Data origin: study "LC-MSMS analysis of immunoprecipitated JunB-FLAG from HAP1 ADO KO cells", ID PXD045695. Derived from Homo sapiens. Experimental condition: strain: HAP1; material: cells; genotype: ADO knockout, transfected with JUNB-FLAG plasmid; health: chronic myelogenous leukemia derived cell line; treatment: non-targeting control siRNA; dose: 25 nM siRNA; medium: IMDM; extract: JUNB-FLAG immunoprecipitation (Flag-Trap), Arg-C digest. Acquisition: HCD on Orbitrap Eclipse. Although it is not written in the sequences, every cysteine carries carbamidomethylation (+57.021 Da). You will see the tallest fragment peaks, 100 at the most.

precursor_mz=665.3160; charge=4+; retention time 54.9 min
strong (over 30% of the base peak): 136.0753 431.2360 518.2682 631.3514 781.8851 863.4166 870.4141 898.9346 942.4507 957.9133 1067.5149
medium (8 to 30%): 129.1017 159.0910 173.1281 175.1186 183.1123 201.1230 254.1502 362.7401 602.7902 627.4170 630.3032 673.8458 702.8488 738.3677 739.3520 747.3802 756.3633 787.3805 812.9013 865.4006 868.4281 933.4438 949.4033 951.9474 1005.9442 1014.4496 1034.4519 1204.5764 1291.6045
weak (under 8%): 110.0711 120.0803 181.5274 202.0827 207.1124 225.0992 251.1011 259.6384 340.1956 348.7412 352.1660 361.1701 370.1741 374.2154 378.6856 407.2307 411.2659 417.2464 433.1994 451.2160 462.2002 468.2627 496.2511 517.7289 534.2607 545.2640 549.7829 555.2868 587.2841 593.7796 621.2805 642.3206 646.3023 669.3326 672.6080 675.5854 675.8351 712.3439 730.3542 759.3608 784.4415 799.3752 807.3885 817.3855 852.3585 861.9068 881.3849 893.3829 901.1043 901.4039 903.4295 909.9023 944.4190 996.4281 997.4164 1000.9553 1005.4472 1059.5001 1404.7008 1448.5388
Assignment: NPKQSNSYDMFMRGEEILSGAQR 99%
Chemical formula: C111H176N34O38S2
Calculated monoisotopic mass: 2657.2326 Da
Cleavages seen: 16 of 22
From protein: Aspartate--tRNA ligase, cytoplasmic (DARS1, P14868)
Taxon: Homo sapiens
Observed mass: 2657.235 Da
Identified fragments: 120.0803 F immonium; 136.0753 Y immonium; 173.1281 internal-LS-CO; 175.1186 y(1); 183.1123 internal-LS-H2O; 201.1230 internal-LS; 202.0827 internal-SN; 251.1011 internal-SY; 259.6384 y(5)²⁺; 340.1956 b(3); 370.1741 b(7)-NH3²⁺; 374.2154 y(3); 378.6856 b(7)²⁺; 431.2360 y(4); 451.2160 b(8)-H2O²⁺; 468.2627 b(4); 517.7289 b(9)²⁺; 518.2682 y(5); 555.2868 b(5); 631.3514 y(6); 642.3206 internal-PKQSNS; 669.3326 b(6); 673.8458 y(12)²⁺; 738.3677 y(13)-H2O²⁺; 747.3802 y(13)²⁺; 756.3633 b(7); 812.9013 y(14)²⁺; 861.9068 y(15)-NH3²⁺; 870.4141 y(15)²⁺; 893.3829 b(15)²⁺; 949.4033 b(16)-NH3²⁺; 951.9474 y(16)²⁺; 957.9133 b(16)²⁺; 1005.4472 b(17)-H2O²⁺; 1005.9442 b(17)-NH3²⁺; 1014.4496 b(17)²⁺; 1034.4519 b(9)